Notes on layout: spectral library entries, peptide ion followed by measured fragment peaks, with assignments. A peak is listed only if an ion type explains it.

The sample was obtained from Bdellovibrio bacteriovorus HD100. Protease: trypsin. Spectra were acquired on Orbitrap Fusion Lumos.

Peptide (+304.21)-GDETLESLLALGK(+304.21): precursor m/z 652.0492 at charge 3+
-----
201.123 -> 2 "SL internal"
243.134 -> 3 "LE internal"
305.214 -> 5 "tag ion"
312.154 -> 10 "LES-H2O internal"
330.165 -> 2 "LES internal"
344.182 -> 5 "ETL internal"
451.320 -> 22 "y1"
477.261 -> 4 "b2"
508.340 -> 100 "y2"
606.303 -> 9 "b3"
621.424 -> 40 "y3"
689.340 -> 18 "b4-H2O"
692.460 -> 26 "y4"
707.351 -> 55 "b4"
792.440 -> 2 "a5"
802.424 -> 2 "b5-H2O"
805.547 -> 6 "y5"
820.435 -> 32 "b5"
949.476 -> 10 "b6"
1018.498 -> 57 "b7-H2O"
1036.511 -> 25 "b7"
1149.597 -> 6 "b8"
-----
Match confidence: firm